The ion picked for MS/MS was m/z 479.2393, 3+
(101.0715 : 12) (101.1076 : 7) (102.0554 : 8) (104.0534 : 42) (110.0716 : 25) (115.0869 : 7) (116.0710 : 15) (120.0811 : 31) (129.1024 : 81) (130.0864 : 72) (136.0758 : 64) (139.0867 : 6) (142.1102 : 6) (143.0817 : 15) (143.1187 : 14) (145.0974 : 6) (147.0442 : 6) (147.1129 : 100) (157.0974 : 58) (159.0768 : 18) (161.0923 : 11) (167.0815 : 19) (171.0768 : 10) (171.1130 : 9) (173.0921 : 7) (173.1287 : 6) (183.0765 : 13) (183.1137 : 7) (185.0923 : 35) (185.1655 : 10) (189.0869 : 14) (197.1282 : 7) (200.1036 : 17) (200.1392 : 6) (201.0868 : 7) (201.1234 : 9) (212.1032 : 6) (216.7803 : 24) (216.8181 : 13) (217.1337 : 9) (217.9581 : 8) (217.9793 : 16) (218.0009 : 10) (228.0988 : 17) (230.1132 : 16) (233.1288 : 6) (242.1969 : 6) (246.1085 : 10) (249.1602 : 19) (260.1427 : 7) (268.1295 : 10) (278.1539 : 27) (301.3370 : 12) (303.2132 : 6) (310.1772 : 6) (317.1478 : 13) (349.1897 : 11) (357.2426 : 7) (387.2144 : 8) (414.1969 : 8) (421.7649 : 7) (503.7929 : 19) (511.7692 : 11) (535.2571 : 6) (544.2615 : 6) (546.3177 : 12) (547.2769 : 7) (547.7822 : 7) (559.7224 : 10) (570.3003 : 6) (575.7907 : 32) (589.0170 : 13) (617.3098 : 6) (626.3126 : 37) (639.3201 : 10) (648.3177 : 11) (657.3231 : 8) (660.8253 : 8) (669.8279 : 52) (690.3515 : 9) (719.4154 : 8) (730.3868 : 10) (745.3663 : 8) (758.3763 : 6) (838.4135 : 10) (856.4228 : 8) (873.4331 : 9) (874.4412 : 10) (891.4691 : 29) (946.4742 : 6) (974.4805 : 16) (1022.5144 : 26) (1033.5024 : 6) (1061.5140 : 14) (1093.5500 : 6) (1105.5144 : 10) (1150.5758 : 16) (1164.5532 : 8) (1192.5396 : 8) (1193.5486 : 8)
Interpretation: PSTGAMGDRLTAMK
Confidence in the match: almost certain
Alternative assignments: nothing close
Monoisotopic mass: 1434.6959 Da; Mass error: +0.1 ppm; Bond coverage: 10 of 13; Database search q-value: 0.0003; From protein: ATP-dependent RNA helicase DDX42 (Ddx42, Q810A7); Residues whose order the peaks leave open: G7-D8, R9-T11
Peak identities: [(101.1076, "imm. K"), (104.0534, "imm. M"), (129.1024, "y1-H2O+"), (130.0864, "y1-NH3+"), (145.0974, "internal-TA-CO"), (147.1129, "y1+"), (157.0974, "a2+"), (159.0768, "internal-TG"), (161.0923, "internal-ST-CO"), (167.0815, "b2-H2O+"), (171.0768, "internal-ST-H2O"), (173.0921, "internal-TA"), (185.0923, "b2+"), (189.0869, "internal-ST"), (212.1032, "internal-TGA-H2O"), (228.0988, "internal-STG-H2O"), (230.1132, "internal-TGA"), (246.1085, "internal-STG"), (260.1427, "y2-H2O+"), (268.1295, "b3-H2O+"), (278.1539, "y2+"), (317.1478, "internal-STGA"), (349.1897, "y3+"), (414.1969, "b5+"), (535.2571, "b11-H2O++"), (544.2615, "b11++"), (547.2769, "y10++"), (547.7822, "y10++ iso1"), (575.7907, "y11++"), (617.3098, "y12-H2O++"), (626.3126, "y12++"), (660.8253, "y13-H2O++"), (669.8279, "y13++"), (719.4154, "y6+"), (874.4412, "y8-NH3+"), (891.4691, "y8+"), (1022.5144, "y9+"), (1093.5500, "y10+"), (1150.5758, "y11+")]

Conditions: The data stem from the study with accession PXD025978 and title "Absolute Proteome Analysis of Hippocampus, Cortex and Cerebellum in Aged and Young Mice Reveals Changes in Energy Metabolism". The analysed material came from Mus musculus. Digestion enzyme: trypsin. Spectra were acquired by HCD fragmentation; the instrument was Q Exactive HF.